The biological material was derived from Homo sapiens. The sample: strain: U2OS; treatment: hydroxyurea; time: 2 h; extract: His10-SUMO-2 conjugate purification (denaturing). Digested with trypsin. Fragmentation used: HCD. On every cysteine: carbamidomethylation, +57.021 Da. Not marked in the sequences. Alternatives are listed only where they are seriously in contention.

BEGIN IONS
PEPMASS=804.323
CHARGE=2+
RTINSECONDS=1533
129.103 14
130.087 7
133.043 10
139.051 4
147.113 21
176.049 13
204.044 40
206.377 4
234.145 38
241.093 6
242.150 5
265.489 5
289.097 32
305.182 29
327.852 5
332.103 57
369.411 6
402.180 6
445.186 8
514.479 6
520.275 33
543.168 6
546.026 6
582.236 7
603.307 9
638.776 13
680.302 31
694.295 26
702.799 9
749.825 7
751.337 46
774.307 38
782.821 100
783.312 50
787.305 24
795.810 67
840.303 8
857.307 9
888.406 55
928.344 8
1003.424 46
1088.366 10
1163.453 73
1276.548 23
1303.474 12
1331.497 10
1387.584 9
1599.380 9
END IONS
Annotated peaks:
147.11,y1
234.15,y2
305.18,y3
520.28,y5
680.30,y6
751.34,y7
888.41,y8
1003.42,y9
1163.45,y10
582.24,y10++
1276.55,y11
638.78,y11++
702.80,y12++
204.04,b1
332.10,b2
445.19,b3
857.31,b6
928.34,b7
1088.37,b8
1303.47,b10
129.10,y1-H2O
130.09,y1-NH3
1387.58,y12-NH3
694.30,y12-NH3++
176.05,a1
795.81,p-NH3++
242.15,QL internal
402.18,QLC internal
133.04,immonium C(cam)
Peptide call: (+43.01)-CQLCDHACSQASK
Estimated probability: 99%
Modifications: carbamylation on the N-terminus
Calculated mass: 1606.6286 Da
Share of listed intensity explained: 68%
Backbone bonds with an ion: 11 of 12
Source protein: B-cell lymphoma/leukemia 11B (BCL11B, Q9C0K0)
Location: 457-469
Species: Homo sapiens
Measured neutral mass: 1606.631 Da